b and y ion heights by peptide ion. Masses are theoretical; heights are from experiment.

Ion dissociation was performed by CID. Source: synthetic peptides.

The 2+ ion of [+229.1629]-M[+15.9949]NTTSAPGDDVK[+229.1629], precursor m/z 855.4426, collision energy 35
376.276 (int. 21) y1
377.206 (int. 7) b1
475.344 (int. 100) y2
590.371 (int. 57) y3
693.344 (int. 7) b4
705.398 (int. 7) y4
762.419 (int. 7) y5
780.376 (int. 14) b5
859.472 (int. 21) y6
930.509 (int. 7) y7
1017.541 (int. 21) y8
1118.589 (int. 14) y9
1120.514 (int. 36) b9
1219.637 (int. 7) y10
1235.541 (int. 43) b10
1333.680 (int. 7) y11
1334.610 (int. 14) b11

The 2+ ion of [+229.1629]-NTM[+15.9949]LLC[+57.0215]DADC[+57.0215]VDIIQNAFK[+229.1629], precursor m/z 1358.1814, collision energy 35
445.261 (int. 13) b2
523.344 (int. 26) y2
592.296 (int. 13) b3
594.381 (int. 35) y3
705.380 (int. 22) b4
708.424 (int. 43) y4
818.464 (int. 35) b5
836.483 (int. 57) y5
949.567 (int. 65) y6
978.495 (int. 13) b6
1062.651 (int. 78) y7
1093.522 (int. 83) b7
1164.559 (int. 22) b8
1177.678 (int. 48) y8
1276.746 (int. 26) y9
1279.586 (int. 74) b9
1436.777 (int. 100) y10
1439.617 (int. 13) b10
1538.685 (int. 13) b11
1551.804 (int. 13) y11
1622.841 (int. 74) y12
1653.712 (int. 35) b12
1737.868 (int. 13) y13
1766.796 (int. 13) b13
1879.880 (int. 9) b14
1897.899 (int. 17) y14

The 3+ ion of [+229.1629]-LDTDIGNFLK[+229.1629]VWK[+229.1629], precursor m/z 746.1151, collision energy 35
331.215 (int. 3) y3++
343.254 (int. 16) b1
376.276 (int. 38) y1
458.281 (int. 54) b2
509.844 (int. 19) y4++
559.329 (int. 10) b3
562.355 (int. 60) y2
566.386 (int. 21) y5++
639.921 (int. 15) y6++
661.423 (int. 49) y3
674.356 (int. 100) b4
696.942 (int. 28) y7++
725.453 (int. 52) y8++
781.995 (int. 87) y9++
787.440 (int. 24) b5
788.461 (int. 90) b10++
837.995 (int. 71) b11++
839.508 (int. 22) y10++
844.461 (int. 12) b6
890.032 (int. 99) y11++
931.035 (int. 20) b12++
947.546 (int. 33) y12++
958.504 (int. 13) b7
1018.681 (int. 26) y4
1105.573 (int. 13) b8
1131.765 (int. 8) y5
1218.657 (int. 7) b9

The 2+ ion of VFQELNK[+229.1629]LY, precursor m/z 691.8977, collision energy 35
247.144 (int. 2) b2
295.165 (int. 10) y2
375.203 (int. 6) b3
504.245 (int. 9) b4
544.819 (int. 64) b7++
568.829 (int. 12) y7++
601.361 (int. 100) b8++
617.329 (int. 19) b5
642.363 (int. 5) y8++
652.423 (int. 16) y3
731.372 (int. 8) b6
766.466 (int. 42) y4
879.550 (int. 16) y5
1008.593 (int. 15) y6
1088.630 (int. 20) b7
1136.651 (int. 4) y7

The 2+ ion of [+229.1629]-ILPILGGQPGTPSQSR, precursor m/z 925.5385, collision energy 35
343.254 (int. 27) b1
456.338 (int. 45) b2
553.391 (int. 4) b3
574.294 (int. 15) y5
666.475 (int. 15) b4
675.342 (int. 2) y6
697.873 (int. 2) y14++
732.363 (int. 2) y7
754.415 (int. 5) y15++
779.559 (int. 18) b5
829.416 (int. 42) y8
836.581 (int. 6) b6
893.602 (int. 11) b7
957.475 (int. 3) y9
1014.496 (int. 8) y10
1021.661 (int. 28) b8
1071.518 (int. 32) y11
1175.735 (int. 2) b10
1184.602 (int. 18) y12
1276.783 (int. 11) b11
1297.686 (int. 4) y13
1394.739 (int. 100) y14
1507.823 (int. 28) y15
1675.958 (int. 2) b15